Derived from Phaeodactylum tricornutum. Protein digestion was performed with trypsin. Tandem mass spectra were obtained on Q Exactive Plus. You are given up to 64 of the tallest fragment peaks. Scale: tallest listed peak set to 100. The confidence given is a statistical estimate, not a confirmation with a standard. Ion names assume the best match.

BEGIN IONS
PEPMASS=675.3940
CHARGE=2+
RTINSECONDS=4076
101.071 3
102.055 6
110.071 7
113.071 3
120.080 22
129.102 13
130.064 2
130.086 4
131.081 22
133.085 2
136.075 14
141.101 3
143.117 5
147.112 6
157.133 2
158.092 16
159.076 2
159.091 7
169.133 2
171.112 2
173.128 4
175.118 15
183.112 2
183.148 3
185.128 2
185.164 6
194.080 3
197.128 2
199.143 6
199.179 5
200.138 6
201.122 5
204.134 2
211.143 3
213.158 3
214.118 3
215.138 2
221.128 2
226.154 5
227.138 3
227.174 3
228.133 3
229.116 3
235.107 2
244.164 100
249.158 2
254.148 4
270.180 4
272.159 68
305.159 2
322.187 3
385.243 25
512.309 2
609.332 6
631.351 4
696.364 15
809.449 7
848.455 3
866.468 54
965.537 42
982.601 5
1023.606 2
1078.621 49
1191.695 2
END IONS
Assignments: 120.080 imm. F, 131.081 a1, 143.117 internal-GL-CO, 158.092 y1-NH3, 159.076 b1, 171.112 internal-GL, 173.128 internal-LS-CO, 175.118 y1, 183.112 internal-LS-H2O, 185.164 internal-LV-CO, 199.179 internal-LL-CO, 201.122 internal-LS, 213.158 internal-LV, 227.174 internal-LL, 244.164 a2, 254.148 b2-H2O, 270.180 internal-LVG, 272.159 b2, 305.159 y2-NH3, 322.187 y2, 385.243 b3, 609.332 y5, 696.364 y6, 809.449 y7, 848.455 y8-H2O, 866.468 y8, 965.537 y9, 1078.621 y10, 1191.695 y11
Best hit: [+57.0215]-TLLVGLSSTVFR
P(correct): 80%
Neutral mass: 1348.773 Da